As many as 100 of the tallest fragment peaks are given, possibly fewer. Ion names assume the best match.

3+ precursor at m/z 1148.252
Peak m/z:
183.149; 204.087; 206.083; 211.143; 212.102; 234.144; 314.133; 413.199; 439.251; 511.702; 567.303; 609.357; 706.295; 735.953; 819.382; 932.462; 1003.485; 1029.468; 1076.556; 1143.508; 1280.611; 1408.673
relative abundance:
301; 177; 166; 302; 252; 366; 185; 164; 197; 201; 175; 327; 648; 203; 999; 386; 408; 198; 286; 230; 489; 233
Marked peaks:
m/z 234.144: y2 +SK
m/z 706.295: y6
m/z 819.382: y7 +L
m/z 932.462: y8 +I
m/z 1280.611: y11 +NYA
m/z 1408.673: y12 +Q
m/z 183.149: internal PL-CO
m/z 211.143: internal PL
m/z 212.102: internal PN
m/z 314.133: internal PSE
m/z 439.251: internal PLLD
m/z 609.357: internal PLLDAV
Best hit: GVQPLLDAVLEYLPNPSEVQNYAILNQDDSK
Conf.: 60%

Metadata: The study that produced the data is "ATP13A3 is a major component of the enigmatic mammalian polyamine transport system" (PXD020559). Source organism: Cricetulus griseus. Sample conditions: strain: CHO cells; material: cells; extract: membrane fraction. Digestion protease: trypsin. The measurements were made on Q Exactive HF. These are deconvoluted peaks, so an ion of higher charge, the precursor included, can appear at its 1+ m/z.